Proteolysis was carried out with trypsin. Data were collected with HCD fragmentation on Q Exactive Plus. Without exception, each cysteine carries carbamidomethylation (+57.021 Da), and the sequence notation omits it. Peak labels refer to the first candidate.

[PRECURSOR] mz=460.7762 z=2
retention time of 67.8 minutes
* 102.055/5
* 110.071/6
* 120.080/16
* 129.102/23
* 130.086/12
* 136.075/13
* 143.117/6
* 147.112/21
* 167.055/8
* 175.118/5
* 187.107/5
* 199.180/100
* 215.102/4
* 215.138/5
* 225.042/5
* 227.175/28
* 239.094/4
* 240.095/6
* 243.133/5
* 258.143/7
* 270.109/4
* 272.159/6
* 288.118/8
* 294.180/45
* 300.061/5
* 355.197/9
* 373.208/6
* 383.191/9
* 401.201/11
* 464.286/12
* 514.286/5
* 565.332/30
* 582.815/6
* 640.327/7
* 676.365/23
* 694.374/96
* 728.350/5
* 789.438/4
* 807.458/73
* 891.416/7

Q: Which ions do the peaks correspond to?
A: 147.11 [y1], 294.18 [y2], 464.29 [y4], 565.33 [y5], 694.37 [y6], 807.46 [y7], 227.18 [b2], 514.29 [b5], 129.10 [y1-18], 130.09 [y1-17], 676.37 [y6-18], 199.18 [a2], 215.14 [int LE-28], 243.13 [int LE], 270.11 [int ETG-18], 272.16 [int TGI], 288.12 [int ETG], 401.20 [int LETG], 102.06 [immonium E], 120.08 [immonium F]

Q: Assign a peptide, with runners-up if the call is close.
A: {"ILETGIFK": 0.99}

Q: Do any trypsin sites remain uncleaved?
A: The peptide contains none.

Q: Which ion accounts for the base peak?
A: m/z 199.180, ion a2, the first 2 residues (IL), charge 1+, minus CO.